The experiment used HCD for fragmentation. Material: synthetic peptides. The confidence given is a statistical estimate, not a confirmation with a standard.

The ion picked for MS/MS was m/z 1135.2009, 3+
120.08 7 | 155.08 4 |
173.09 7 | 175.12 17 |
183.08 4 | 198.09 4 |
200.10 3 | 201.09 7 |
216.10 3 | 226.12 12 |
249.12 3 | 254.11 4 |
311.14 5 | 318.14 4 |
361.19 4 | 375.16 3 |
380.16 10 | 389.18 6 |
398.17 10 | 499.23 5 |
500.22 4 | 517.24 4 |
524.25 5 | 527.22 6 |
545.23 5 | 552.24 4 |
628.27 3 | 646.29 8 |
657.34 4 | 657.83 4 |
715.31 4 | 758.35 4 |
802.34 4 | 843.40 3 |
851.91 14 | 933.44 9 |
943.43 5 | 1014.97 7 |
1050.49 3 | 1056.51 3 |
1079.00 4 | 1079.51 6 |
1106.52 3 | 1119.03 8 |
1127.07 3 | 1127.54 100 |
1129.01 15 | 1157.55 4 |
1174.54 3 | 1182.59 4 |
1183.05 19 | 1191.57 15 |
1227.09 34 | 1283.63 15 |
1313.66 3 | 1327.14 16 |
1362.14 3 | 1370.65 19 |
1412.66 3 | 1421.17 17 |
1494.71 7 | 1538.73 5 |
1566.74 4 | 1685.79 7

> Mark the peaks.
| m/z | ion |
|---|---|
| 175.12 | y1 |
| 758.35 | y5 |
| 943.43 | y7 |
| 1056.51 | y8 |
| 1157.55 | y9 |
| 1313.66 | y10 |
| 657.34 | y10++ |
| 851.91 | y13++ |
| 933.44 | y14++ |
| 1014.97 | y15++ |
| 1050.49 | y16++ |
| 1079.00 | y17++ |
| 1127.54 | y18++ |
| 1191.57 | y19++ |
| 1227.09 | y20++ |
| 1283.63 | y21++ |
| 1327.14 | y22++ |
| 1370.65 | y23++ |
| 1421.17 | y24++ |
| 1494.71 | y25++ |
| 1566.74 | y27++ |
| 201.09 | b2 |
| 1538.73 | b16 |
| 1174.54 | b22++ |
| 1685.79 | y13-NH3 |
| 843.40 | y13-NH3++ |
| 1119.03 | y18-NH3++ |
| 1183.05 | y19-NH3++ |
| 1362.14 | y23-NH3++ |
| 1412.66 | y24-NH3++ |
| 183.08 | b2-H2O |
| 254.11 | b3-H2O |
| 311.14 | b4-H2O |
| 398.17 | b5-H2O |
| 545.23 | b6-H2O |
| 646.29 | b7-H2O |
| 173.09 | a2 |
| 155.08 | int PG |
| 198.09 | int AGS-H2O |
| 200.10 | int AQ |
| 216.10 | int AGS |
| 226.12 | int QP |
| 249.12 | int FT |
| 389.18 | int PGAY |
| 552.24 | int PGAYY |
| 120.08 | immonium F |

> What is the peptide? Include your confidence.
1. EAAGSFTSSLAQPGAYYPYERTLGQYQYER	0.99

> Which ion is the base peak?
That peak, m/z 1127.54, is y18++: the last 18 residues (PGAYYPYERTLGQYQYER), charge 2+.